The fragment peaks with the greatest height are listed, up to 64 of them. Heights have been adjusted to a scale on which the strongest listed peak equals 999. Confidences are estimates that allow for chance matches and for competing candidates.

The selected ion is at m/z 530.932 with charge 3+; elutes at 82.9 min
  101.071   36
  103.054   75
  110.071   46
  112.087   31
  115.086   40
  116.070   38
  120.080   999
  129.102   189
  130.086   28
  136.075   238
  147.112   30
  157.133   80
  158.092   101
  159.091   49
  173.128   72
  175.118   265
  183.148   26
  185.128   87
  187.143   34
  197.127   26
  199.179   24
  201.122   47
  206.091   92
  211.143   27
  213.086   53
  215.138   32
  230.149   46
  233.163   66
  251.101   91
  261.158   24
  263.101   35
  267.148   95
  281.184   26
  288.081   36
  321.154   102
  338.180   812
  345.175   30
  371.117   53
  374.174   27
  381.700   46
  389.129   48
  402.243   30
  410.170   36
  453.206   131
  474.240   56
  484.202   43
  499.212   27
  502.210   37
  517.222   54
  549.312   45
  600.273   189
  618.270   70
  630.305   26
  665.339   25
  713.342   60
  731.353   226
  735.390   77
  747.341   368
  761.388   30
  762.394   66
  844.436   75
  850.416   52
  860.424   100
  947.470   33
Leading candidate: TKDGDTLIFFDYR - 99%
Calculated monoisotopic mass: 1589.7726 Da | Intensity explained: 70% | Bond coverage: 10 of 12 | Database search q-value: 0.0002
Annotated peaks: Imm-F at 120.080, y2 at 338.180, y5 at 747.341, y1 at 175.118, Imm-Y at 136.075, b7 at 731.353, y4 at 600.273, y3 at 453.206, y2-NH3 at 321.154, y1-NH3 at 158.092, y6 at 860.424, b8 at 844.436, b6 at 618.270, internal IF-CO at 233.163, b7-H2O at 713.342, b5 at 517.222, internal DGDT at 389.129, b2 at 230.149, internal FFD at 410.170, internal DGD at 288.081, internal FD at 263.101, internal TL-CO at 187.143, internal TL at 215.138, Imm-R-NH3 at 112.087, b3 at 345.175, b5-H2O at 499.212, y5++ at 374.174, internal TL-H2O at 197.127, internal IF at 261.158

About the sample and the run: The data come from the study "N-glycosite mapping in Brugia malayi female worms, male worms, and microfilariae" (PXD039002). The origin of the sample is Brugia malayi. Experimental condition: material: microfilariae; time: microfilariae; treatment: PNGase F deglycosylation in 18O water; extract: total tryptic peptides (no enrichment). Enzyme used for proteolysis: trypsin. Measured on Q Exactive (HCD).